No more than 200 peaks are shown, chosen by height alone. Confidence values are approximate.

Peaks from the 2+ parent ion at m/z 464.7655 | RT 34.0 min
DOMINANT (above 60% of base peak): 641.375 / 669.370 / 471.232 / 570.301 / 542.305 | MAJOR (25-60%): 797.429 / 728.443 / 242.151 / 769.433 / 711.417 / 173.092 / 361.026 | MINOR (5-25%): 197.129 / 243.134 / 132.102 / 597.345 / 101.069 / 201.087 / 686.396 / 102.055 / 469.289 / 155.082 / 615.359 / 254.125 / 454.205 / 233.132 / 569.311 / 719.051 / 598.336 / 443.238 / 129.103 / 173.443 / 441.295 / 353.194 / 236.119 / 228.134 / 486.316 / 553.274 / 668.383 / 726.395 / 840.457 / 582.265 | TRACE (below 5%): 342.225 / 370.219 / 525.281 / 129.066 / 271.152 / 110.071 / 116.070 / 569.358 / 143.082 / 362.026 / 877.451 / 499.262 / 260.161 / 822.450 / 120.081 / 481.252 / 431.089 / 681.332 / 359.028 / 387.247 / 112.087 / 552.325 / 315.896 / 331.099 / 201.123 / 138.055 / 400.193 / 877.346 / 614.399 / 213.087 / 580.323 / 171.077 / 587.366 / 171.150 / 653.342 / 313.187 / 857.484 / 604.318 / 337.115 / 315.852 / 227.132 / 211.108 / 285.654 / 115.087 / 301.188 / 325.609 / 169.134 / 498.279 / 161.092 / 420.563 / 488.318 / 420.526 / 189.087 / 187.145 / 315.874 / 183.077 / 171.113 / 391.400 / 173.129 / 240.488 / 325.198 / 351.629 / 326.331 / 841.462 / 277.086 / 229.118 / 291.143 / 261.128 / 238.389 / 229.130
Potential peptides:
  AENRVVQI [99%]
Mods: none; Precursor mass error: +2.9 ppm; Explained intensity: 71%; Protein match: Rho-associated protein kinase 1 (ROCK1, Q13464); Residues: 730-737; Precursor neutral mass: 927.516 Da; Order not shown by the fragments: none
Peak identities: {"132.102": "y1 +I", "260.161": "y2 +Q", "614.399": "y5 +RVV", "728.443": "y6 +N", "857.484": "y7 +E", "201.087": "b2 +AE", "471.232": "b4 +NR", "236.119": "b4++", "570.301": "b5 +V", "285.654": "b5++", "669.370": "b6 +V", "797.429": "b7 +Q", "242.151": "y2-H2O", "243.134": "y2-NH3", "711.417": "y6-NH3", "840.457": "y7-NH3", "183.077": "b2-H2O", "454.205": "b4-NH3", "553.274": "b5-NH3", "173.092": "a2", "443.238": "a4", "542.305": "a5", "641.375": "a6", "769.433": "a7", "228.134": "internal VQ", "271.152": "internal NR", "370.219": "internal NRV", "400.193": "internal ENR", "469.289": "internal NRVV", "499.262": "internal ENRV", "102.055": "Imm-E", "112.087": "Imm-R-NH3", "841.462": "y7-NH3 13C"}

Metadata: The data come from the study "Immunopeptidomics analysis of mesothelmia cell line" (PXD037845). Sampled organism(s): Homo sapiens. The samples were not digested with a protease. The mass spectrometer used for acquisition was Orbitrap Fusion.